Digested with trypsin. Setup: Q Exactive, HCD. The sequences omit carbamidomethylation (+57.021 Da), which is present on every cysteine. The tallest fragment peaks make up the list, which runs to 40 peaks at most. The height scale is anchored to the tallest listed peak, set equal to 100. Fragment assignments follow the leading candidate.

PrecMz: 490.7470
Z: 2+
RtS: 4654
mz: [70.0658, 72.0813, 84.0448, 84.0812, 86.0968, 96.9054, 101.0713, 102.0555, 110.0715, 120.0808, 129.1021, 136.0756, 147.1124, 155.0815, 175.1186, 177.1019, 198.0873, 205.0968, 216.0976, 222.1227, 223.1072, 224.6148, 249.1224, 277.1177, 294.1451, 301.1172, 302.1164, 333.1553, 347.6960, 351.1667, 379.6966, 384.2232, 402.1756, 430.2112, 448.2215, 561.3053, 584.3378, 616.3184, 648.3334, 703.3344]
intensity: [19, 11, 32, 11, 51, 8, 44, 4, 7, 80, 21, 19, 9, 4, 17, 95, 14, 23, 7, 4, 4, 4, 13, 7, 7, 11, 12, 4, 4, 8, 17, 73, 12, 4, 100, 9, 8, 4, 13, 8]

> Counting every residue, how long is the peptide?
9 residues long.

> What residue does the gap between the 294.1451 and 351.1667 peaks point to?
The residue matching the gap of 57.0216 is glycine (G), residue mass 57.0215.

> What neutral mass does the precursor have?
From (m/z − 1.00728) × 2 we get 979.479 Da.

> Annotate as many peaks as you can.
70.0658 (immonium P); 84.0448 (immonium Q-NH3); 84.0812 (immonium K-NH3); 86.0968 (immonium L/I); 101.0713 (immonium Q); 120.0808 (immonium F); 129.1021 (y(1)-H2O); 147.1124 (y(1)); 155.0815 (internal-PG); 177.1019 (a(2)); 198.0873 (internal-QS-H2O); 205.0968 (b(2)); 216.0976 (internal-QS); 224.6148 (y(4)²⁺); 277.1177 (y(2)-NH3); 294.1451 (y(2)); 302.1164 (internal-PGM[Oxidation]); 333.1553 (b(3)); 351.1667 (y(3)); 379.6966 (y(7)-H2O²⁺); 384.2232 (y(4)-CH4SO); 402.1756 (b(4)-H2O); 430.2112 (y(4)-H2O); 448.2215 (y(4)); 561.3053 (y(5)); 584.3378 (y(6)-CH4SO); 648.3334 (y(6))

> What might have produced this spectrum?
- GFQSIPGM[Oxidation]K | 99%

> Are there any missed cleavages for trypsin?
Zero.